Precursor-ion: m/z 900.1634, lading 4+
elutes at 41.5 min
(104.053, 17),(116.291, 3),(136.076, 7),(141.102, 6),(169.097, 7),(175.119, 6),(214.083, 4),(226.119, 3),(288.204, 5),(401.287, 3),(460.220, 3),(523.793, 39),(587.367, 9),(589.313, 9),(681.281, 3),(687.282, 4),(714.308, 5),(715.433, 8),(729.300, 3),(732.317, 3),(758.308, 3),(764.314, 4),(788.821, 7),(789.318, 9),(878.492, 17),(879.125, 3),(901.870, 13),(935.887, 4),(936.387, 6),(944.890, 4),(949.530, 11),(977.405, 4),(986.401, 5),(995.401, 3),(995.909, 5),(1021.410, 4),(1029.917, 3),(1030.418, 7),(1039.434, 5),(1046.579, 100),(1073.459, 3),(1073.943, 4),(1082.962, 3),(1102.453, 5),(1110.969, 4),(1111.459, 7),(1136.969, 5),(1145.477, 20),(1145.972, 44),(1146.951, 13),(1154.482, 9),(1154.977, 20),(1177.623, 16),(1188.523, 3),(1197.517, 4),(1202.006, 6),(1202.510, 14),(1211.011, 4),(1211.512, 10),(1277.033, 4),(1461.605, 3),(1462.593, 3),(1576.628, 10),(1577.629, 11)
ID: YSDNWHLNHMYDPQSTSSGSIMPAYQWLIR
Confidence: 0.99
Also possible: nothing close
Modifications: none
Precursor error: +0.1 ppm
Intensity explained: 82%
Bond coverage: 15 of 29
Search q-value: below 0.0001
Organism: Cellulophaga lytica
Marked peaks:
y1 175.119
y2 288.204
y3 401.287
y4 587.367
y5 715.433
y6 878.492
y7 949.530
y8 1046.579
y8^2 523.793
y9 1177.623
y9^2 589.313
b11 1461.605
b12 1576.628
b12^2 788.821
b15^2 944.890
b16^2 995.401
b19^2 1110.969
b20^2 1154.482
b21^2 1211.011
b15-H2O^2 935.887
b15-NH3^2 936.387
b16-H2O^2 986.401
b17-H2O^2 1029.917
b18-NH3^2 1073.943
b19-NH3^2 1102.453
b20-H2O^2 1145.477
b20-NH3^2 1145.972
b21-H2O^2 1202.006
b21-NH3^2 1202.510
internal PA-CO 141.102
internal PA 169.097
internal PQ 226.119
internal PAYQ 460.220
M immonium 104.053
Y immonium 136.076
b12^2 M+1 789.318
b16^2 M+1 995.909
b17-H2O^2 M+1 1030.418
b20^2 M+1 1154.977
b21^2 M+1 1211.512
b12 M+1 1577.629

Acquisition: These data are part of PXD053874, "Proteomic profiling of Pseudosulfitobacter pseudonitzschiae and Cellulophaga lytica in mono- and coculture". Species listed for the study: Cellulophaga lytica and Pseudosulfitobacter pseudonitzschiae. The sample: material: cells from agar colonies; medium: RMAR agar (1.2% agar). Proteins were cut into peptides with trypsin. Instrument and fragmentation method: Orbitrap Exploris 480, HCD.